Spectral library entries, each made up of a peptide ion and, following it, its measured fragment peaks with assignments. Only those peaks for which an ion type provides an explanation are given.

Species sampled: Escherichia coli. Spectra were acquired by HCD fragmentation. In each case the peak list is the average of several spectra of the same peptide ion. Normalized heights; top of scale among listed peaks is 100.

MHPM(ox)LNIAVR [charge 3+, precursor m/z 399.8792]
86.10 / 100% imm. L/I
87.06 / 9% imm. N
104.05 / 13% imm. M
110.07 / 18% imm. H
143.12 / 14% internal AV-CO
158.09 / 7% y1-NH3
171.11 / 8% internal AV
175.12 / 35% y1
245.10 / 15% internal PM(ox)
257.10 / 4% b4²⁺
257.16 / 5% y2-NH3
269.11 / 17% b2
274.19 / 31% y2
345.23 / 52% y3
348.15 / 5% b3-H2O
358.18 / 5% internal PM(ox)L
366.16 / 3% b3
458.31 / 20% y4
472.22 / 8% internal PM(ox)LN
503.26 / 6% b9-H2O²⁺
513.20 / 22% b4
555.33 / 7% y5-NH3
572.36 / 9% y5
626.28 / 8% b5
740.33 / 8% b6
How sure: firm, 99%

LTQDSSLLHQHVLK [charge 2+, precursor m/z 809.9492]
129.10 / 75% y1-H2O
130.09 / 27% y1-NH3
147.11 / 65% y1
187.14 / 48% a2
197.13 / 29% b2-H2O
212.10 / 16% internal TQ-H2O
215.14 / 40% b2
230.11 / 21% internal TQ
237.13 / 16% internal HV
242.19 / 14% y2-H2O
244.09 / 40% internal QD
260.20 / 89% y2
325.19 / 26% b3-H2O
331.12 / 9% internal QDS
345.14 / 25% internal TQD
359.27 / 31% y3
365.19 / 9% internal QHV
458.23 / 23% b4
496.32 / 52% y4
502.25 / 13% internal HQHV
581.34 / 24% y10²⁺
607.36 / 15% y5-NH3
614.28 / 13% b6-H2O
624.39 / 39% y5
630.82 / 43% b11²⁺
638.85 / 13% y11²⁺
671.35 / 14% b12-H2O²⁺
680.36 / 38% b12²⁺
693.88 / 26% y12-H2O²⁺
702.88 / 38% y12²⁺
727.37 / 16% b7-H2O
736.90 / 23% b13²⁺
753.41 / 64% y13²⁺
761.44 / 100% y6
800.94 / 31% precursor-H2O²⁺
874.53 / 59% y7
987.61 / 29% y8
995.52 / 18% b9
1074.64 / 41% y9
1123.57 / 20% b10
1161.68 / 52% y10
1260.64 / 27% b11
1276.70 / 65% y11
1359.70 / 22% b12
1387.74 / 19% y12-NH3
1404.76 / 20% y12
How sure: firm, 99%

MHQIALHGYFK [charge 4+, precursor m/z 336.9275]
101.07 / 10% imm. Q
104.05 / 29% imm. M
110.07 / 100% imm. H
120.08 / 54% imm. F
129.10 / 73% y1-H2O
130.09 / 37% y1-NH3
136.08 / 16% imm. Y
147.11 / 53% y1
195.09 / 7% internal HG
223.15 / 6% internal LH-CO
251.15 / 13% internal LH
266.13 / 7% internal HQ
269.11 / 33% b2
294.18 / 20% y2
322.19 / 10% internal ALH
326.17 / 65% y5²⁺
358.15 / 10% internal HGY
380.14 / 4% b3-NH3
382.71 / 20% y6²⁺
397.17 / 24% b3
405.22 / 7% y10³⁺
418.23 / 24% y7²⁺
450.25 / 4% internal HQIA
457.25 / 6% y3
505.22 / 7% internal HGYF
514.27 / 37% y4
651.33 / 23% y5
How sure: firm, 99%